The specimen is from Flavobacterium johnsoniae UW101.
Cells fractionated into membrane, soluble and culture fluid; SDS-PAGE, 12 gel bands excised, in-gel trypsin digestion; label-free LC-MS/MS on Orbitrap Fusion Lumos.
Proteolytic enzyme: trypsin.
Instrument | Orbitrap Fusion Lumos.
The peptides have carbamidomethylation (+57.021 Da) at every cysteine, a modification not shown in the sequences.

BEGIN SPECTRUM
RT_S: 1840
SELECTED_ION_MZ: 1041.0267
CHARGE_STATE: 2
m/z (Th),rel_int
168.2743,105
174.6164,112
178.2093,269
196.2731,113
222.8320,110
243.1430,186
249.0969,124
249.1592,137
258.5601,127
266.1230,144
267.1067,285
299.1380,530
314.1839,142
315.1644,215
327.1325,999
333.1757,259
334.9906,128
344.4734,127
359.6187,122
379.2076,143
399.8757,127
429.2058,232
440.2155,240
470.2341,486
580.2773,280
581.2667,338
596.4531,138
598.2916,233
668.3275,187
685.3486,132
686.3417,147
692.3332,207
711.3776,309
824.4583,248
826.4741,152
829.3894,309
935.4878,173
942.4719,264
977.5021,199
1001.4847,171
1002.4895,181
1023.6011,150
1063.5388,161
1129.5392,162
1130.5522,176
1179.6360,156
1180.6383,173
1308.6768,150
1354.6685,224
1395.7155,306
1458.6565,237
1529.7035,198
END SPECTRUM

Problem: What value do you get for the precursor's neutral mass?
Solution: 2080.039 Da, found by subtracting 1.00728 from the m/z and multiplying the difference by 2.

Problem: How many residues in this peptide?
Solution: 19 residues.

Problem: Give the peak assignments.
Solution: 333.1757 y3+ +EGK | 470.2341 y4+ +H | 598.2916 y5+ +Q | 711.3776 y6+ +I | 824.4583 y7+ +L | 1179.6360 y10+ +VQQ | 1308.6768 y11+ +E | 1395.7155 y12+ +S | 243.1430 b2+ +KN | 314.1839 b3+ +A | 429.2058 b4+ +D | 686.3417 b7+ +GSI | 1001.4847 b10+ +SEV | 1129.5392 b11+ +Q | 315.1644 y3-H2O+ | 580.2773 y5-H2O+ | 581.2667 y5-NH3+ | 935.4878 y8-NH3+ | 1063.5388 y9-NH3+ | 668.3275 b7-H2O+ | 249.0969 HE-H2O internal | 266.1230 QH internal | 267.1067 HE internal | 379.2076 IQH internal | 1002.4895 b10+ M+1 | 1130.5522 b11+ M+1 | 1180.6383 y10+ M+1

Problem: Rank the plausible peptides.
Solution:
1. KNADGSISEVQQLIQHEGK (confidence 0.99)

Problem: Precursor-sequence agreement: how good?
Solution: Referenced to the computed m/z of 1041.0347, the error is -7.7 ppm.

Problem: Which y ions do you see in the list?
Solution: y3, y4, y5, y6, y7, y10, y11 and y12.

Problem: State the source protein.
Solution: 6-phosphogluconolactonase (Fjoh_2451, A5FH49), residues 137 to 155.

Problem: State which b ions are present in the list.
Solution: b2, b3, b4, b7, b10 and b11.